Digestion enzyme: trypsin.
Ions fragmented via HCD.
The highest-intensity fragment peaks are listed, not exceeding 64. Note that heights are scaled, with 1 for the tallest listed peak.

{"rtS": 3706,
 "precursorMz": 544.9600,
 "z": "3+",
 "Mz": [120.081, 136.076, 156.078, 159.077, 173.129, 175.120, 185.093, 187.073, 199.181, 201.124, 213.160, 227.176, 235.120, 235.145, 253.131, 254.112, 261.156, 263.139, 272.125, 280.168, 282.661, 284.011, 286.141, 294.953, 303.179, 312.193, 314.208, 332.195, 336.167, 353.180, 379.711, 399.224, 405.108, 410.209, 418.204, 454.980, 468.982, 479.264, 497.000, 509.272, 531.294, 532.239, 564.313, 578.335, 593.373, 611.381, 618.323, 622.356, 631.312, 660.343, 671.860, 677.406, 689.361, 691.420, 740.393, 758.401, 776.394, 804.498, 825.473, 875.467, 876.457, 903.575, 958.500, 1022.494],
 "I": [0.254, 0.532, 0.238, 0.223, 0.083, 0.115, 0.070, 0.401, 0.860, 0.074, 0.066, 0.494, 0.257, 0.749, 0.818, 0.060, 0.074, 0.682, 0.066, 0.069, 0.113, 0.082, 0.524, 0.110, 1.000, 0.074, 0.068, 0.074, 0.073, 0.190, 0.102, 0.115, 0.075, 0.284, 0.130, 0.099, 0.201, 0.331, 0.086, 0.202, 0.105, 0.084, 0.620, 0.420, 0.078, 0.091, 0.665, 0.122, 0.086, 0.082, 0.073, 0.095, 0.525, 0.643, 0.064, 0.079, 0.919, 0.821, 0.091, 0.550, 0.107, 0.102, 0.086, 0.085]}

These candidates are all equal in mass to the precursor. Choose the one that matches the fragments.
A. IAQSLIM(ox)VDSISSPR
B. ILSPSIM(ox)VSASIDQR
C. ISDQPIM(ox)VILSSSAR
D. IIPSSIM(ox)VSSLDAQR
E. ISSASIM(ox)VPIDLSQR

Option B. Matching b and y ions: 2 for A, 14 for B, 2 for C, 9 for D and 4 for E.

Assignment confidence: 99%
Assignments: 175.120 [y1], 199.181 [a2], 227.176 [b2], 272.125 [SPS internal], 303.179 [y2], 314.208 [b3], 418.204 [y3], 531.294 [y4], 593.373 [b6-H2O], 611.381 [b6], 618.323 [y5], 631.312 [PSIM(ox)VS internal], 660.343 [y12^2+], 689.361 [y6], 740.393 [b7-H2O], 758.401 [b7], 776.394 [y7], 875.467 [y8], 958.500 [y9-CH4SO], 1022.494 [y9]